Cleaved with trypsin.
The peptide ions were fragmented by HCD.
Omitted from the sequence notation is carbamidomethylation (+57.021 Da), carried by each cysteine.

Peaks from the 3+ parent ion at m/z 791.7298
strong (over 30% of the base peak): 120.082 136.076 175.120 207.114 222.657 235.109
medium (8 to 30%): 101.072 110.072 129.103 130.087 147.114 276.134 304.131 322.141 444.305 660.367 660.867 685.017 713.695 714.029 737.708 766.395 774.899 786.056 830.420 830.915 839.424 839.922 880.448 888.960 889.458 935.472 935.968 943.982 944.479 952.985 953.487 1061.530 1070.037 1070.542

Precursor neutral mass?
With 1.00728 as the proton mass, (m/z − 1.00728) × 3 = 2372.168 Da.

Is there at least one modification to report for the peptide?
The answer is no.

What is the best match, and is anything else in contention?
YASFQVENDQERFLSDLRR
Conf.: 0.99

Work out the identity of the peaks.
175.120 (y1) | 444.305 (y3) | 222.657 (y3++) | 660.367 (y10++) | 774.899 (y12++) | 839.424 (y13++) | 888.960 (y14++) | 952.985 (y15++) | 1070.037 (y17++) | 713.695 (y17+++) | 235.109 (b2) | 322.141 (b3) | 766.395 (y12-NH3++) | 830.420 (y13-H2O++) | 830.915 (y13-NH3++) | 880.448 (y14-NH3++) | 943.982 (y15-H2O++) | 944.479 (y15-NH3++) | 1061.530 (y17-NH3++) | 304.131 (b3-H2O) | 207.114 (a2) | 786.056 (precursor-NH3+++) | 276.134 (int(FQ)) | 101.072 (imm. Q) | 120.082 (imm. F) | 136.076 (imm. Y) | 660.867 (y10++ 13C) | 714.029 (y17+++ 13C) | 839.922 (y13++ 13C) | 889.458 (y14++ 13C) | 953.487 (y15++ 13C) | 1070.542 (y17++ 13C)